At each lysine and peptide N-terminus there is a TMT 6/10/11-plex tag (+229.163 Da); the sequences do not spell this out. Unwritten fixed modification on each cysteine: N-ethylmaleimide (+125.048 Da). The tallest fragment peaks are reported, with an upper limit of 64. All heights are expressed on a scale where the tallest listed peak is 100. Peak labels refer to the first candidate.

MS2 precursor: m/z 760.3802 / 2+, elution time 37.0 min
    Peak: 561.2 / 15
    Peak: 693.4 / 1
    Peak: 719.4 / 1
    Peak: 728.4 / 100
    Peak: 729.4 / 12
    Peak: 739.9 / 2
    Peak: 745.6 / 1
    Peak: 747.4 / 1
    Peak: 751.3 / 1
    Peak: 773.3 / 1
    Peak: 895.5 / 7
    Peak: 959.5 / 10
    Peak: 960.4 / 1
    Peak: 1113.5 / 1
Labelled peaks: 561.2 [y(4)], 747.4 [b(5)], 959.5 [b(7)], 960.4 [b(7) iso1]
Potential peptides: {"LGM[+15.9949]LSPDGTCR": "about even"}

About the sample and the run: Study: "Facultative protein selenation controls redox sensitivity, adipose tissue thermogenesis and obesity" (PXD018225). The biological source of the sample is Mus musculus. The digestion used trypsin. Which instrument and fragmentation? LTQ Orbitrap Velos and CID. MS2 resolution: low (0.5 m/z tolerance).